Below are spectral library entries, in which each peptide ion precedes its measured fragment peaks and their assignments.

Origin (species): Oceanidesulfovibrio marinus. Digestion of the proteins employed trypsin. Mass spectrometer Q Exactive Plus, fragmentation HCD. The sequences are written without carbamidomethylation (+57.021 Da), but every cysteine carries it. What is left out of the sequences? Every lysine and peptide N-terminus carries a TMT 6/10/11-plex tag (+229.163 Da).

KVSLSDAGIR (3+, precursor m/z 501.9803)
101.071=9
110.072=8
115.087=9
120.081=99
132.077=10
136.076=29
143.081=10
158.092=9 "y1-NH3"
175.119=51 "y1"
213.087=6
217.133=5
220.789=6
226.082=10
227.142=6
230.170=40 "intact tag"
241.140=6
243.108=14
245.128=9
248.180=9
265.678=41
274.187=15
280.220=7
294.217=12 "b1^2"
329.754=8
343.751=8 "b2^2"
344.211=7
357.692=49 "y7-NH3^2"
359.027=7
376.275=31
377.237=10
387.267=11 "b3^2"
401.234=6
416.261=74 "y4"
431.227=8
433.296=28
444.276=10
448.239=38
451.749=8
453.276=6
472.270=17
480.354=12
481.272=23
495.976=7 "precursor-H2O^3"
496.309=8 "precursor-NH3^3"
530.349=100
543.312=6
544.339=8
544.839=97 "b6^2"
561.322=33
580.357=7 "b7^2"
587.335=10
601.389=5
608.868=45 "b8^2"
617.325=17
620.325=6
627.402=10
660.391=29
673.404=24
673.904=32
714.377=52 "y7-NH3"
774.433=12
795.422=6
818.433=5 "y8"
902.491=7
Estimated probability: 99%